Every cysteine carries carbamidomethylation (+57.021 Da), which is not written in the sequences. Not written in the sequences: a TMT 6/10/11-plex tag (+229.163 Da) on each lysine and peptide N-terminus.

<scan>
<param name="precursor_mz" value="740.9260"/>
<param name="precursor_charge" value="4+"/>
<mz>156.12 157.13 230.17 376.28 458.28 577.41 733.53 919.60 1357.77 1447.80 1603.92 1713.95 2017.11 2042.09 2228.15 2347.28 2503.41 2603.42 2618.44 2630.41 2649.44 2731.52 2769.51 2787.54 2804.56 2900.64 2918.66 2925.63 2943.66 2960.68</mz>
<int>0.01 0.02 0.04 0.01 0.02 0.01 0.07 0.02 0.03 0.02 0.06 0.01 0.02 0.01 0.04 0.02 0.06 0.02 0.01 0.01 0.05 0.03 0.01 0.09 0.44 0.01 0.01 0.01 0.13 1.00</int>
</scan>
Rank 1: LDKENAIDRAEQAEADKK - strong; else LDKENALDRAEQAEADKK - very weak
These differ only by I and L, which have the same mass.
PTMs: only the fixed ones
Formula: C116[13C]16H222N30[15N]4O41
Share of listed intensity explained: 62%
Backbone bonds with an ion: 9 of 17
Observed mass: 2959.675 Da
Assigned peaks (first sequence):
m/z 230.17: intact tag
m/z 376.28: y1
m/z 458.28: b2
m/z 733.53: y2
m/z 919.60: y4
m/z 1357.77: b8
m/z 1447.80: y9
m/z 1603.92: y10
m/z 1713.95: b11
m/z 2017.11: y14
m/z 2042.09: b14
m/z 2228.15: b16
m/z 2503.41: y16
m/z 2618.44: y17
m/z 2960.68: parent

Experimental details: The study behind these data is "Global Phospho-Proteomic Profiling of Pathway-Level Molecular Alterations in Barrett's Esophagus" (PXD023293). The sample was taken from Homo sapiens. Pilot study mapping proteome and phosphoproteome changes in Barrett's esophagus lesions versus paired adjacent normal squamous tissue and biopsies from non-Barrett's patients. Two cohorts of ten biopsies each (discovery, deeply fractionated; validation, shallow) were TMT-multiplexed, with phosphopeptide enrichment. The sample: material: esophageal biopsy; multiplexed: Barrett's esophagus, paired adjacent normal and non-Barrett's control biopsies. The peptides result from digestion with trypsin. What were the spectra measured on? Q Exactive HF-X. The software merged each recognised isotope cluster into one peak at charge 1.